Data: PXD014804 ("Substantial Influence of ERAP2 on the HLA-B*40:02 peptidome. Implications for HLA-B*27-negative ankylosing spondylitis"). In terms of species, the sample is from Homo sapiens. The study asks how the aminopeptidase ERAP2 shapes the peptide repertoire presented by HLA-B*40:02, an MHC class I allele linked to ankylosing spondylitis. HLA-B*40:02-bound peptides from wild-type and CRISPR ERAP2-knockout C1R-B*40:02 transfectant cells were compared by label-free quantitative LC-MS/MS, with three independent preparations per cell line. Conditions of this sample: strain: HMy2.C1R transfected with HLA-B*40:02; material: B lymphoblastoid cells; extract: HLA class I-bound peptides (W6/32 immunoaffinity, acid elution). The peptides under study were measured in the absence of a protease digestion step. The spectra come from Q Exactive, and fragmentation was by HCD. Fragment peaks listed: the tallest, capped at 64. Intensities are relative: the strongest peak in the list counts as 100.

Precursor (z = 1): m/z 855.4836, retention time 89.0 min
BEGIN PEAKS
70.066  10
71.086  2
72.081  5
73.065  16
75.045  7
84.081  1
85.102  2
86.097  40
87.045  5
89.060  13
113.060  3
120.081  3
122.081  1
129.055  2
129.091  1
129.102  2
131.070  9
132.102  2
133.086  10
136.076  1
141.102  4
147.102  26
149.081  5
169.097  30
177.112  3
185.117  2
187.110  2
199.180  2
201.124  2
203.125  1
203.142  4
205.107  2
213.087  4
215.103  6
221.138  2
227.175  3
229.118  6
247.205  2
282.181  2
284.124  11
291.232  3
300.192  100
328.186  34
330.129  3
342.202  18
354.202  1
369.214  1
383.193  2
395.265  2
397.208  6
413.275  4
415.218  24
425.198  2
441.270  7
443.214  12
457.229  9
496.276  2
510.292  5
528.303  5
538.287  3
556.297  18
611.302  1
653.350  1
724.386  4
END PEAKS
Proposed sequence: VDILDPAL
Estimated probability: 99%
Runners-up: none found
Mods: none
Molecular formula: C39H66N8O13
Error: +1.6 ppm
Intensity explained: 70%
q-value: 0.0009
Species: Homo sapiens
Order taken from the database: V1-D2
Peak identities: 70.07 -> imm P, 72.08 -> imm V, 86.10 -> imm L/I, 132.10 -> y1, 141.10 -> int. PA-CO, 169.10 -> int. PA, 187.11 -> a2, 199.18 -> int. IL-CO, 201.12 -> int. DI-CO, 213.09 -> int. DP, 215.10 -> b2, 227.18 -> int. IL, 229.12 -> int. DI, 282.18 -> y3-H2O, 284.12 -> int. DPA, 300.19 -> y3, 328.19 -> b3, 342.20 -> int. DIL, 397.21 -> y4-H2O, 413.28 -> a4, 415.22 -> y4, 441.27 -> b4, 457.23 -> int. DILD, 510.29 -> y5-H2O, 528.30 -> y5, 538.29 -> b5-H2O, 556.30 -> b5, 653.35 -> b6, 724.39 -> b7